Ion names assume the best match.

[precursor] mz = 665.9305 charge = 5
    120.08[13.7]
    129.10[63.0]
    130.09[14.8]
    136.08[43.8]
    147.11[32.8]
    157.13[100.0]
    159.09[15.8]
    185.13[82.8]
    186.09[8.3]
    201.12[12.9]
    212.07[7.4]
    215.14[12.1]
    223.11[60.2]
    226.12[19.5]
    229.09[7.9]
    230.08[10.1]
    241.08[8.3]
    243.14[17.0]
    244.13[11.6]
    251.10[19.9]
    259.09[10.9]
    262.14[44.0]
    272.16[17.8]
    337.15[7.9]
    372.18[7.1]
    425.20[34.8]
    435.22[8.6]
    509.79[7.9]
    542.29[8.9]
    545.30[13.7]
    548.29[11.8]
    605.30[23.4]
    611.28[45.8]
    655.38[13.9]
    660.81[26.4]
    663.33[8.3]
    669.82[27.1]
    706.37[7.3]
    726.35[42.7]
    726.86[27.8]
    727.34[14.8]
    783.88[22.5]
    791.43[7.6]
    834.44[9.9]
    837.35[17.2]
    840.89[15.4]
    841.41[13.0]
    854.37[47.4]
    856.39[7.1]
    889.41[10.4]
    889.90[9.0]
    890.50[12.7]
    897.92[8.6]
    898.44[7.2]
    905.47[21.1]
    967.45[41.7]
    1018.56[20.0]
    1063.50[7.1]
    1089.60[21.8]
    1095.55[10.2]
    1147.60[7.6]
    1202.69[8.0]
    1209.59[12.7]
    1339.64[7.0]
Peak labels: y1 (147.11) | y2 (262.14) | y3 (425.20) | y4 (611.28) | y6 (854.37) | y7 (967.45) | y8 (1095.55) | y9 (1209.59) | y9 2+ (605.30) | y10 2+ (669.82) | y12 2+ (783.88) | y13 2+ (840.89) | y14 2+ (897.92) | b2 (185.13) | b3 (272.16) | b4 (435.22) | b6 (663.33) | b7 (791.43) | b8 (890.50) | b9 (1018.56) | b9 2+ (509.79) | b10 (1089.60) | b10 2+ (545.30) | b11 (1202.69) | y1-H2O (129.10) | y1-NH3 (130.09) | y2-H2O (244.13) | y6-NH3 (837.35) | y10-H2O 2+ (660.81) | y14-NH3 2+ (889.41) | a2 (157.13) | internal AN (186.09) | internal SY-CO (223.11) | internal NN (229.09) | internal ND (230.08) | internal EE-H2O (241.08) | internal SY (251.10) | internal EE (259.09) | immonium Y (136.08) | immonium W (159.09)
Peptide matches:
1) LASYLDKVQALEEANNDLENKIQDWYDK (99%)
Formula: C147H225N37O51; Calculated monoisotopic mass: 3324.6150 Da; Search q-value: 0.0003; From protein: Keratin, type I cytoskeletal 9 (KRT9, P35527); Precursor neutral mass: 3324.616 Da; Order not shown by the fragments: L1-A2, L5-D6, E12-A14, D17-L18, Q23-D24

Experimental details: Source organism: Homo sapiens. Experimental condition: material: urine; method: Orbitrap Exploris 480, FAIMS 3 compensation voltages, 180 min gradient. Proteins were subjected to digestion with trypsin. For these spectra the fragmentation method was HCD.